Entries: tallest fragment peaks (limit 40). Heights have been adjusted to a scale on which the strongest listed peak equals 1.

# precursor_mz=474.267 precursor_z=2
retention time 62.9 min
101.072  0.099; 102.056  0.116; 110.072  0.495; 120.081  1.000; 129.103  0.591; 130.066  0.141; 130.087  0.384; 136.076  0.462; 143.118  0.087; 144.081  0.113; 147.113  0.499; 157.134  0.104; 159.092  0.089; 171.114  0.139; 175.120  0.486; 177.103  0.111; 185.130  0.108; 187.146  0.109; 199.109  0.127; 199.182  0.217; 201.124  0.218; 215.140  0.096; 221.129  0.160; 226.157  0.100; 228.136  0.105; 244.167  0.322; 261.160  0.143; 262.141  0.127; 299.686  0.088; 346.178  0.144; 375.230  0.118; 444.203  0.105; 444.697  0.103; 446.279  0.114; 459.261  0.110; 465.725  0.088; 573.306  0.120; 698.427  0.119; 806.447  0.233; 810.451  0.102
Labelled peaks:
| m/z | ion |
|---|---|
| 147.113 | y1 |
| 375.230 | y3 |
| 346.178 | b3 |
| 459.261 | b4 |
| 573.306 | b5 |
| 129.103 | y1-H2O |
| 130.087 | y1-NH3 |
Match: IMTLNDIK (about even, 55%); else LSQMILDK (less likely, 15%)
More than one sequence is compatible with the scan.

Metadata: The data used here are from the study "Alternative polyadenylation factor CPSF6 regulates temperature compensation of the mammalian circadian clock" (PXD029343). The sample analysed here came from Homo sapiens. The study asks how knockdown of the polyadenylation factor CPSF6 alters temperature compensation of the circadian clock in human U-2 OS cells. Control (non-silencing shRNA) and CPSF6 knockdown cells were grown at 32, 37 and 39 °C in four replicates each. Proteomes were compared alongside 3′-end RNA-seq. Recorded for this sample: strain: U-2 OS; material: cells. Peptides were produced with trypsin as the protease. These are HCD spectra acquired on Q Exactive HF.